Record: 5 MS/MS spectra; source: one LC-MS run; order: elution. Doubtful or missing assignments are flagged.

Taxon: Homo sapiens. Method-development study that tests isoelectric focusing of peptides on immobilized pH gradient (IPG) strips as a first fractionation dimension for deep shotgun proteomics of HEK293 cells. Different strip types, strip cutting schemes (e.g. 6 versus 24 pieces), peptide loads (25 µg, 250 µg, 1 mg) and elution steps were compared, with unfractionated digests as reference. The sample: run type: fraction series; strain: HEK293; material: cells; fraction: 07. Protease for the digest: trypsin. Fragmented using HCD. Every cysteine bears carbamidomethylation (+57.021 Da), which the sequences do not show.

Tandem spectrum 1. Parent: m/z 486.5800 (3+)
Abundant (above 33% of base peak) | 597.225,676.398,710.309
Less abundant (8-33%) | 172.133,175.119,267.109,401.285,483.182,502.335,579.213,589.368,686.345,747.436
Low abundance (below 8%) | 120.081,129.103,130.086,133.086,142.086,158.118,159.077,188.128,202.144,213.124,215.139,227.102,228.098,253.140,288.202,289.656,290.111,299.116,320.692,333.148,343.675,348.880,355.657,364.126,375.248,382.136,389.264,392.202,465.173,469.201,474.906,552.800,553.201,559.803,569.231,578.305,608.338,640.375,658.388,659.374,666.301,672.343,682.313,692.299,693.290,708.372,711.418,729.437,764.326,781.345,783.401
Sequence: HEDTNLASSTLLR with an M+1 precursor (0.90)
PTMs: none; Calculated monoisotopic mass: 1455.7318 Da; Order taken from the database: H1-E2
Peaks accounted for: internal AS 159.08; y1 175.12; internal TL 215.14; b2 267.11; y2 288.20; b5-H2O^2 290.11; b5^2 299.12; b6^2 355.66; b3-H2O 364.13; b3 382.14; y3 401.29; b4-H2O 465.17; b9-H2O^2 469.20; b4 483.18; y4 502.34; a5 569.23; b5-H2O 579.21; y5 589.37; b5 597.23; y6-H2O 658.39; y6-NH3 659.37; y6 676.40; a6 682.31; b6-H2O 692.30; b6 710.31; y7 747.44; b7-NH3 764.33; b7 781.35

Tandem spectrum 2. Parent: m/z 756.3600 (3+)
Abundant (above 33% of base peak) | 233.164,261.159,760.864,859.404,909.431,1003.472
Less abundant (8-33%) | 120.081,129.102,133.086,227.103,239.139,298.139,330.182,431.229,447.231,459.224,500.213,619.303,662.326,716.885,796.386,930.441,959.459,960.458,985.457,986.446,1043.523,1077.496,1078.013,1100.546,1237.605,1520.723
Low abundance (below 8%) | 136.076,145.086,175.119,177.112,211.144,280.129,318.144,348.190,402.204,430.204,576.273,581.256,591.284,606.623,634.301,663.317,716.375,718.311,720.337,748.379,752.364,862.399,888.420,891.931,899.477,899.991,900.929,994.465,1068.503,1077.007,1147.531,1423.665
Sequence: IFSTPEAPGEHGLAPWEQGSR with an M+1 precursor (0.90)
PTMs: none; Calculated monoisotopic mass: 2265.0814 Da; Protein: Rho GTPase-activating protein 8 (ARHGAP8, P85298); Order taken from the database: P5-E6, G9-E10, P15-W16, Q18-S20
Peaks accounted for: imm. F 120.08; y1 175.12; internal PE 227.10; a2 233.16; b2 261.16; y5-NH3^2 280.13; internal PEA 298.14; b3-H2O 330.18; b3 348.19; y7^2 430.20; b4-H2O 431.23; y4 447.23; y5 576.27; internal PEAPGE 581.26; internal PGEHGL 591.28; y11^2 619.30; y14^2 760.86; y15^2 796.39; y7 859.40; y17^2 909.43; y8 930.44; b19-NH3^2 994.47; y19^2 1003.47; y9 1043.52; y20^2 1077.01; y10 1100.55; y11 1237.61; y13 1423.67; y14 1520.72

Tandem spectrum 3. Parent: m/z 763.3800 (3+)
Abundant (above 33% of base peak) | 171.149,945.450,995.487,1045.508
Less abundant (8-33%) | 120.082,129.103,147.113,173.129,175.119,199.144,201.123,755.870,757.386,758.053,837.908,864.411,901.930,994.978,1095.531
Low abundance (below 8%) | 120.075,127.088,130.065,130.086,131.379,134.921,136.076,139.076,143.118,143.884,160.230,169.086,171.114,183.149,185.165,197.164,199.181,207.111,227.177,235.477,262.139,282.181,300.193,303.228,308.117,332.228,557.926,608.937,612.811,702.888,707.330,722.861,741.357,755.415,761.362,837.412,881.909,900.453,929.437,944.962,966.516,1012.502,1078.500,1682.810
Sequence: VVTVSEYYLRPVSQQ[Deamidated]EFDK (0.45); or VVTVSEYYLRPVSQ[Deamidated]QEFDK (0.45)
The peaks do not settle the modification site.
Protein: G-patch domain and KOW motifs-containing protein (GPKOW, Q92917)
Peaks accounted for (top candidate): imm. F 120.08; y1-H2O 129.10; y1-NH3 130.09; imm. Y 136.08; y1 147.11; a2 171.15; internal VT-CO 173.13; b2 199.14; internal VT 201.12; y2 262.14; b3-H2O 282.18; b3 300.19; precursor-H2O^3 757.39; y13^2 837.41; y13^2 isotope 837.91; y14^2 901.93; y15^2 945.45; y16^2 994.98; y16^2 isotope 995.49; y17^2 1045.51; y9 1078.50

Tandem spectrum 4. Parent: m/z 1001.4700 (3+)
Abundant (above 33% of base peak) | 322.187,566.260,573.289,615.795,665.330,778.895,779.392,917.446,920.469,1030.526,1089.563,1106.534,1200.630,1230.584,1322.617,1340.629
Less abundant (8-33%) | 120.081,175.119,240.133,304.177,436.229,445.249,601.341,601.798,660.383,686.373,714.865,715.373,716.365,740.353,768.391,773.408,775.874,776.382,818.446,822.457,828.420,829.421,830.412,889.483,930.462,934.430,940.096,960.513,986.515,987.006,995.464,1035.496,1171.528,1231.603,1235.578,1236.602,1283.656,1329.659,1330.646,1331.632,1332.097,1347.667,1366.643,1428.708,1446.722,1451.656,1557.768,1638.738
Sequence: ALHPAAVSAAAEFENAESEADFSIHFNR with an M+1 precursor (0.85); or something else (0.15)
PTMs: none; Calculated monoisotopic mass: 3000.4002 Da; Order taken from the database: A1-H3, P4-V7, S8-A9, F13-N15, F26-N27
Peaks accounted for: imm. F 120.08; y1 175.12; internal PAA 240.13; b3-H2O 304.18; b3 322.19; y3 436.23; b10^2 445.25; y4 573.29; b7 660.38; y5 686.37; b15^2 740.35; y6 773.41; b16^2 775.87; b16^2 isotope 776.38; b9 818.45; b10 889.48; y7 920.47; b11 960.51; precursor-NH3^3 995.46; y8 1035.50; b12 1089.56; y9 1106.53; y21^2 1171.53; y10 1235.58; y11 1322.62; y25-H2O^2 1331.63; y25-NH3^2 1332.10; y25^2 1340.63; b14-H2O 1347.67; y12 1451.66

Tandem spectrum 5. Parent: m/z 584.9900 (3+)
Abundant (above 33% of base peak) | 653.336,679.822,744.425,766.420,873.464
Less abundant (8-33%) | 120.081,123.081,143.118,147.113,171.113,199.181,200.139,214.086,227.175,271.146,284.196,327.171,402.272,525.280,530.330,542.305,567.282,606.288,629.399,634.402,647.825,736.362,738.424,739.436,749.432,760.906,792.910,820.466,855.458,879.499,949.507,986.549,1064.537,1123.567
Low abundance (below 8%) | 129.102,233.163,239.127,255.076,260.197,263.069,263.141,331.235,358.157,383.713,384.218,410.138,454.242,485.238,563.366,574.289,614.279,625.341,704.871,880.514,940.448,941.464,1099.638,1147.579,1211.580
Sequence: RPEAAQLLEDVQAALK with an M+1 precursor (0.90)
PTMs: none; Calculated monoisotopic mass: 1750.9577 Da; Protein: Cysteine--tRNA ligase, cytoplasmic (CARS1, P49589); Order taken from the database: R1-A4
Peaks accounted for: y1-H2O 129.10; y1 147.11; internal LL-CO 199.18; internal LL 227.18; y2 260.20; b5^2 263.14; b6^2 327.17; y3 331.24; b7^2 383.71; b7^2 isotope 384.22; y4 402.27; b4 454.24; b5 525.28; y5 530.33; a6 625.34; y6 629.40; b6 653.34; a7 738.42; y7 744.43; b7 766.42; y8-H2O 855.46; y8 873.46; b8 879.50; y9 986.55; y10 1099.64; b10 1123.57